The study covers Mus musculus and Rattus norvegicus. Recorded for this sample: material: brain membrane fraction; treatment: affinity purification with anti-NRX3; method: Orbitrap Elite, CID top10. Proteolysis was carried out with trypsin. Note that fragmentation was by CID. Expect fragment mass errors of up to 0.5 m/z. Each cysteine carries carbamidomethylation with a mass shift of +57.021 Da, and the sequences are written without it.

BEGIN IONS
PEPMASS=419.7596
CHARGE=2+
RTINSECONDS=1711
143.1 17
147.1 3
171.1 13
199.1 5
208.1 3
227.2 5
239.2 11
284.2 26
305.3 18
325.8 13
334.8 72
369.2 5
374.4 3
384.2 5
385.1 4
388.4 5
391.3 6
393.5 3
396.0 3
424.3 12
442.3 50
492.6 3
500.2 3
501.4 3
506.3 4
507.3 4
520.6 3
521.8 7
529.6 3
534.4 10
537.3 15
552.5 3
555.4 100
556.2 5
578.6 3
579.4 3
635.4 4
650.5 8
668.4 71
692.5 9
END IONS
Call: GLILHTGK 0.99
Modified residues: none
Chemical formula: C38H67N11O10
Error: -3.1 ppm
Intensity explained: 83%
Backbone bonds with an ion: 7 of 7
Observed mass: 837.505 Da
Specificity: one end was not made by the enzyme
Fragment ions: 143.1 a2+ | 147.1 y1+ | 171.1 b2+ | 284.2 b3+ | 305.3 y3+ | 325.8 y6-H2O++ | 334.8 y6++ | 391.3 y7++ | 424.3 y4-H2O+ | 442.3 y4+ | 534.4 b5+ | 537.3 y5-H2O+ | 555.4 y5+ | 556.2 y5+ isotope | 635.4 b6+ | 650.5 y6-H2O+ | 668.4 y6+ | 692.5 b7+